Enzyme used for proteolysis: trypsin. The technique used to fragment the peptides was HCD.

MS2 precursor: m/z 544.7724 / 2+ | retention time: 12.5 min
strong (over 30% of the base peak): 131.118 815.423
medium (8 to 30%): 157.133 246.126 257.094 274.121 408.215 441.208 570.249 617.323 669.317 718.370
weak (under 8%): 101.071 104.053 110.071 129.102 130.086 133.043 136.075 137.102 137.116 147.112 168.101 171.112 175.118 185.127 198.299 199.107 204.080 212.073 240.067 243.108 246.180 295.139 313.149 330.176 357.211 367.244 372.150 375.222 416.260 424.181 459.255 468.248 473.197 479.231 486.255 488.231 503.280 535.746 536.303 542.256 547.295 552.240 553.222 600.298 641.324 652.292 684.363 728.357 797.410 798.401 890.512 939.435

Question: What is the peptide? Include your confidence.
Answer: LC[Carbamidomethyl]PTNQEVK
ID confidence: firm, 99%
Competing matches: -

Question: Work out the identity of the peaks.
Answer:
imm Q 101.071
y1-H2O 129.102
y1-NH3 130.086
imm C(cam) 133.043
y1 147.112
internal PT-CO 171.112
internal PT 199.107
internal NQ 243.108
a2 246.126
y2 246.180
b2 274.121
internal PTN-H2O 295.139
internal PTN 313.149
y3-H2O 357.211
internal NQE 372.150
y3 375.222
y7²⁺ 408.215
internal PTNQ 441.208
internal TNQE 473.197
y4-NH3 486.255
y8²⁺ 488.231
y4 503.280
internal PTNQE 570.249
y5-NH3 600.298
y5 617.323
internal PTNQEV 669.317
y6 718.370
y7-H2O 797.410
y7-NH3 798.401
y7 815.423

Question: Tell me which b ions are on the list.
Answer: b2.

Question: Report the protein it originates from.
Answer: Protein TANC1 (TANC1, Q9C0D5), residues 1399 to 1407.

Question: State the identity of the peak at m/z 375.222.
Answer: m/z 375.222 corresponds to y3, i.e. the last 3 residues (EVK), charge 1+.

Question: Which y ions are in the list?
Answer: y1, y2, y3, y4, y5, y6, y7 and y8.